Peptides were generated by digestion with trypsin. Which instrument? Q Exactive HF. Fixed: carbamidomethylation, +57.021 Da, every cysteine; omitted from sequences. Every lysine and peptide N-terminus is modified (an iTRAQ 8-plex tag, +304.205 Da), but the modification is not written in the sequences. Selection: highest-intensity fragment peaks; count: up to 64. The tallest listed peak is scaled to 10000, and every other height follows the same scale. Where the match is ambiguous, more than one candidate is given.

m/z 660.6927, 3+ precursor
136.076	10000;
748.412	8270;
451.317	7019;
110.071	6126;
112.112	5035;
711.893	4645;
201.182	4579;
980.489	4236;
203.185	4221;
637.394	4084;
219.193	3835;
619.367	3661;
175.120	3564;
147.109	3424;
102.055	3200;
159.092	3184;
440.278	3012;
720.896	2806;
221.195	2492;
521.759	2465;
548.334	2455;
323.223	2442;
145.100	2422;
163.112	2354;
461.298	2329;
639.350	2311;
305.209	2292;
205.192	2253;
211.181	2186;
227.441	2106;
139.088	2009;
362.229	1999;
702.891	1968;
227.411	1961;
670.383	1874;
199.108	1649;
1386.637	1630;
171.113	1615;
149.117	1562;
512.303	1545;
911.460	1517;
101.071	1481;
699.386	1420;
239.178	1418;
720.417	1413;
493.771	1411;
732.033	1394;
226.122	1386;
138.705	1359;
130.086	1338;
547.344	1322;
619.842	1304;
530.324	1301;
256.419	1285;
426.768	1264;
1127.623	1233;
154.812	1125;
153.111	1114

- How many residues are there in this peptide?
  The peptide is 12 residues long.

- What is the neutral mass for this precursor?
  1979.056 Da, obtained as 3 × (m/z − 1.00728).

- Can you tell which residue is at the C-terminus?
  Lysine, K.

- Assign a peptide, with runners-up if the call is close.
  GVSAEYSFPTWK 0.99

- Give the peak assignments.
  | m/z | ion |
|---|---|
| 102.06 | imm. E |
| 136.08 | imm. Y |
| 159.09 | imm. W |
| 305.21 | whole tag |
| 362.23 | b1 |
| 451.32 | y1 |
| 461.30 | b2 |
| 530.32 | b3-18 |
| 548.33 | b3 |
| 619.37 | b4 |
| 637.39 | y2 |
| 720.42 | y3-18 |
| 748.41 | b5 |
| 911.46 | b6 |
| 980.49 | b7-18 |

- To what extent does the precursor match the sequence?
  Taking 660.6944 as the calculated m/z, the error equals -2.6 ppm.

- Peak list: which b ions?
  b1, b2, b3, b4, b5 and b6.